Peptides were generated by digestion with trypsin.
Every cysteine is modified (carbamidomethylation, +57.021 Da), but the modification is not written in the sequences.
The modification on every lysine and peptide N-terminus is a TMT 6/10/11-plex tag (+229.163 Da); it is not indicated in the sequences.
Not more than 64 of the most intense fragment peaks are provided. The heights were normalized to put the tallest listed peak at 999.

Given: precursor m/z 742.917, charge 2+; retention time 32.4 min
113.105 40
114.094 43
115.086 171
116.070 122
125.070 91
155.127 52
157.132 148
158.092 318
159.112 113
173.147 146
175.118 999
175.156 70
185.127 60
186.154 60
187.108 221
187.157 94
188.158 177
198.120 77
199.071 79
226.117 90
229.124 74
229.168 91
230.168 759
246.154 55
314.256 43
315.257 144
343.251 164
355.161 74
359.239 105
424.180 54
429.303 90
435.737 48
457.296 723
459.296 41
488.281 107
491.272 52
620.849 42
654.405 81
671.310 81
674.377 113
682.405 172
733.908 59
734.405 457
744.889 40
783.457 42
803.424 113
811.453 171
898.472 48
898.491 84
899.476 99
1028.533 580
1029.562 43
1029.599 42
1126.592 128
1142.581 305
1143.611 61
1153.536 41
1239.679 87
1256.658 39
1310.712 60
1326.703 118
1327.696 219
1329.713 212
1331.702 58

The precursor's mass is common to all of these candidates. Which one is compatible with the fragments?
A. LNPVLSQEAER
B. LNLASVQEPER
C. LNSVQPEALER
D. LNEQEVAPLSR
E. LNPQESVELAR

E
Matched b and y ions by option: 6 for A, 6 for B, 7 for C, 6 for D and 16 for E.

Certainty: 99%
Fragment matches: 175.118 y1; 230.168 whole tag; 457.296 b2; 1028.533 y9; 734.405 prec-NH3^2; 158.092 y1-NH3; 1142.581 y10; 187.108 internal-SV; 682.405 b4; 811.453 b5; 343.251 b1; 157.132 internal-LA-CO; 315.257 a1; 1126.592 b8; 674.377 y6; 159.112 internal-SV-CO; 803.424 y7; 488.281 y4; 359.239 y3; 226.117 internal-PQ; 429.303 a2; 1239.679 b9; 898.491 b6; 355.161 internal-PQE; 185.127 internal-LA; 1310.712 b10; 733.908 prec-H2O^2; 246.154 y2; 783.457 a5